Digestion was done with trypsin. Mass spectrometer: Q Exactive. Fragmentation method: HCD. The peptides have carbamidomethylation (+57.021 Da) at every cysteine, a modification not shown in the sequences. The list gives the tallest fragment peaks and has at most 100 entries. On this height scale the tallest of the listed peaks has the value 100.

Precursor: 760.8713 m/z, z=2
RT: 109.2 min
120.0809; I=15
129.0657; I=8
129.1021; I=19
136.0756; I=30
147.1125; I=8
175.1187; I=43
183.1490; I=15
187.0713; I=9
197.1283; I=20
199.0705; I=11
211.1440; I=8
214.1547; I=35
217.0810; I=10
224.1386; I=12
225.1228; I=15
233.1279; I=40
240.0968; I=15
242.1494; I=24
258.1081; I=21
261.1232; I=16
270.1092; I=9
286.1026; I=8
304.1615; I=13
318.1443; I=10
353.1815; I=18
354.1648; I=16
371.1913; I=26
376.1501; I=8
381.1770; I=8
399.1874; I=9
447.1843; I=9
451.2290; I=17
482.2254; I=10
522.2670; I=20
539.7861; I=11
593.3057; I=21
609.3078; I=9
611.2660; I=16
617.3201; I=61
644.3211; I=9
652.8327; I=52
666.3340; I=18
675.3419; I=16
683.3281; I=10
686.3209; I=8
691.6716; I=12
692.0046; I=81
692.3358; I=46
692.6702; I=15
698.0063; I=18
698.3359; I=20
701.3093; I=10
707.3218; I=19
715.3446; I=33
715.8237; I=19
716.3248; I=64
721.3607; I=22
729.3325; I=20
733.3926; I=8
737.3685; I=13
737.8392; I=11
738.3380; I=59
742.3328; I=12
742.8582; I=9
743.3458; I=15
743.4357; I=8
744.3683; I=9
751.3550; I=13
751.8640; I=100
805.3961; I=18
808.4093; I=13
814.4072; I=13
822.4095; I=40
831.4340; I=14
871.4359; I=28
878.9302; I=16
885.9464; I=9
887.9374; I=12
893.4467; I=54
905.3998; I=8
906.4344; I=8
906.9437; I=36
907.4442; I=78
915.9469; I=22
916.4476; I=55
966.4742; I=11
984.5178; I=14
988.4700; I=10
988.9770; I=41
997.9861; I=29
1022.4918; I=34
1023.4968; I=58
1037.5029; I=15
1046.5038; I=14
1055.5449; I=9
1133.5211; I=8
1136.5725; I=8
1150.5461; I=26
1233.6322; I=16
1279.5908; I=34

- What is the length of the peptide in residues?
  Its length is 13 residues.

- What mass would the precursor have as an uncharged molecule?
  M = (m/z − 1.00728) × 2 = 1519.728 Da.

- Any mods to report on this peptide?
  No modification to report.

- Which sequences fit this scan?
  QLEQEATQAAFER (confidence 99%)

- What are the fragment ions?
  120.0809 (immonium F), 175.1187 (y1), 214.1547 (a2), 224.1386 (b2-H2O), 225.1228 (b2-NH3), 242.1494 (b2), 304.1615 (y2), 353.1815 (b3-H2O), 354.1648 (b3-NH3), 371.1913 (b3), 451.2290 (y3), 482.2254 (b4-NH3), 522.2670 (y4), 593.3057 (y5), 611.2660 (b5-NH3), 721.3607 (y6), 751.8640 (precursor-H2O²⁺), 822.4095 (y7), 893.4467 (y8), 1022.4918 (y9), 1133.5211 (y10-NH3), 1150.5461 (y10), 1279.5908 (y11)

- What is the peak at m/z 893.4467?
  The peak at m/z 893.4467 is assigned to y8, which represents the last 8 residues (ATQAAFER), charge 1+.

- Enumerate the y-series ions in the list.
  y1, y2, y3, y4, y5, y6, y7, y8, y9, y10 and y11.

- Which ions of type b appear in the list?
  b2 and b3.